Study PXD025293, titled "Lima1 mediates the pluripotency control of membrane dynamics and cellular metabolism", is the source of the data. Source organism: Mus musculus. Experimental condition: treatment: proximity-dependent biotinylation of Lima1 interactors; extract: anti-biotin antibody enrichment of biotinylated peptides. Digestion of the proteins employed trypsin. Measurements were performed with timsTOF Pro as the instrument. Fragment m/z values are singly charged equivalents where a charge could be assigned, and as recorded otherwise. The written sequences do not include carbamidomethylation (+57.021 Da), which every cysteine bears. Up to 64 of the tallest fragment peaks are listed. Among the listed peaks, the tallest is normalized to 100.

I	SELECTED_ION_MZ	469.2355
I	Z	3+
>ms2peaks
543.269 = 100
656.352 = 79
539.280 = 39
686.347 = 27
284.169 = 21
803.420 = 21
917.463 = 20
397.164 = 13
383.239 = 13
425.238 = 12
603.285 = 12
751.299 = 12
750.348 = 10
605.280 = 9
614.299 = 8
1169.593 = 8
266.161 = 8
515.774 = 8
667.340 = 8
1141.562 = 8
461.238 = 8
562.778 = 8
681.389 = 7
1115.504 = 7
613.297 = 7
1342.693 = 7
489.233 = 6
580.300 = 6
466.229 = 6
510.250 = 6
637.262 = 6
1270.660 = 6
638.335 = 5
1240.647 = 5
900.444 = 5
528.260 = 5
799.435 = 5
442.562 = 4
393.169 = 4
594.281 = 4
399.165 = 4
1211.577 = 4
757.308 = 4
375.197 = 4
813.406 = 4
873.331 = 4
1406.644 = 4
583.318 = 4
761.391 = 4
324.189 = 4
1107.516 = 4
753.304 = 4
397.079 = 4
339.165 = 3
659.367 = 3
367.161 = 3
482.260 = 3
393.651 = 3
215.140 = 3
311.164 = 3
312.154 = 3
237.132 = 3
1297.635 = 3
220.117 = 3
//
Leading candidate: M[Oxidation]VEINFLCVHK - 0.99
Modifications: oxidation on M1 | Molecular formula: C62H100N16O17S2 | Calculated mass: 1404.6894 Da | Mass error: -3.3 ppm | Matched intensity: 69% | Backbone bonds with an ion: 8 of 10 | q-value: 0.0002 | Neutral mass: 1404.685 Da
Identified fragments: 284.169 (y2); 383.239 (y3); 543.269 (y4); 656.352 (y5); 803.420 (y6); 917.463 (y7); 515.774 (y8++); 580.300 (y9++); 489.233 (b4); 603.285 (b5); 750.348 (b6); 266.161 (y2-H2O); 900.444 (y7-NH3); 1141.562 (y9-H2O); 1240.647 (y10-H2O); 312.154 (b3-CH4SO); 425.238 (b4-CH4SO); 539.280 (b5-CH4SO); 686.347 (b6-CH4SO); 799.435 (b7-CH4SO); 461.238 (a4); 237.132 (internal VH); 397.164 (internal CVH); 510.250 (internal LCVH)